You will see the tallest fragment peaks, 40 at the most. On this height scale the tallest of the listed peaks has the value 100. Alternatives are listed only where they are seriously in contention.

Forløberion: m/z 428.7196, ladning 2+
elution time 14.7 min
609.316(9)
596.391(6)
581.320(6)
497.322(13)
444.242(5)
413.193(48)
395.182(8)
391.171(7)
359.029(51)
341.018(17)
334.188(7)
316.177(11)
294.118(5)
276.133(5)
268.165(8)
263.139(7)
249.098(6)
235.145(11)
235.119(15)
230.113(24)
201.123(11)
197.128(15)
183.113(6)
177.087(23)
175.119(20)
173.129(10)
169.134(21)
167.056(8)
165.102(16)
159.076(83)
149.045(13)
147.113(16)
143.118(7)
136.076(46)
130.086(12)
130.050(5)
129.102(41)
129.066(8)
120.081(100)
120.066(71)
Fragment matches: y1 +T (120.066); y2 +G (177.087); y5 +PVA (444.242); b2 +FQ (276.133); b3 +H (413.193); b5 +PV (609.316); y2-H2O (159.076); y3-H2O (230.113); b3-H2O (395.182); a5 (581.320); AG internal (129.066); PV-CO internal (169.134); PV internal (197.128); HP internal (235.119); PVA internal (268.165); HPV internal (334.188); Imm-F (120.081)
What it could be:
  FQHPVAGT: near certain
Molecular formula: C39H57N11O11 | Matched intensity: 57% | Bonds covered: 5 of 7 | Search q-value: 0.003 | Observed mass: 855.425 Da | Specificity: one end was not made by the enzyme | Order not shown by the fragments: F1-Q2, P4-V5

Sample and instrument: Proteolysis: trypsin. Instrument and fragmentation method: Q Exactive HF, HCD.